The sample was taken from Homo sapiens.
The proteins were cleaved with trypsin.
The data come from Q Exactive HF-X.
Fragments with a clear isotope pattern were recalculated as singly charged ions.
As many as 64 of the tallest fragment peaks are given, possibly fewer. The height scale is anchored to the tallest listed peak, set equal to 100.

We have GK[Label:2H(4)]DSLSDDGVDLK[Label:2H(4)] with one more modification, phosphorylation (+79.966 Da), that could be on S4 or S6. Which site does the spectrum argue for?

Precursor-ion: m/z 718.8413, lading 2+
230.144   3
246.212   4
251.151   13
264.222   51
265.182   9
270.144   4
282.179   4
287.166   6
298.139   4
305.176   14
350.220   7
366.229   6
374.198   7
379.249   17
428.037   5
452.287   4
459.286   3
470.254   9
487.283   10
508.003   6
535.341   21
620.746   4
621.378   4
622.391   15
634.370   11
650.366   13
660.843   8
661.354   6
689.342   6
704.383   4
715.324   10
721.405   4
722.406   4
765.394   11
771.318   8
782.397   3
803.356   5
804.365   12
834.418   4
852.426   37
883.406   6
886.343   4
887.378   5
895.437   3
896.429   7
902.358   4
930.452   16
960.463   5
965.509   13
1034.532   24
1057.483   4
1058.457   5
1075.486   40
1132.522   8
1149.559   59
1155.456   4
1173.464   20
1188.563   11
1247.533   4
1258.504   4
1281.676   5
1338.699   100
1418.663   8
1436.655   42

Site = S4; peptide = GK[Label:2H(4)]DS[Phospho]LSDDGVDLK[Label:2H(4)]. The signal assigned to y8 at 852.426 and y9 at 965.509 is compatible with S4 and not with S6.

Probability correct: 99%
Identified fragments:
- y2-H2O, 246.212
- y2, 264.222
- b3-H2O, 287.166
- b3, 305.176
- b4-H3PO4, 374.198
- y3, 379.249
- b5-H3PO4, 487.283
- y5, 535.341
- y6, 650.366
- b7-H3PO4, 689.342
- y7, 765.394
- b8-H3PO4, 804.365
- y8-H2O, 834.418
- y8, 852.426
- b10-H3PO4, 960.463
- y9, 965.509
- y10-H3PO4, 1034.532
- b11-H3PO4, 1075.486
- y11-H3PO4, 1149.559
- b11-H2O, 1155.456
- b11, 1173.464
- b12-H3PO4, 1188.563
- y11, 1247.533
- y12-H3PO4, 1281.676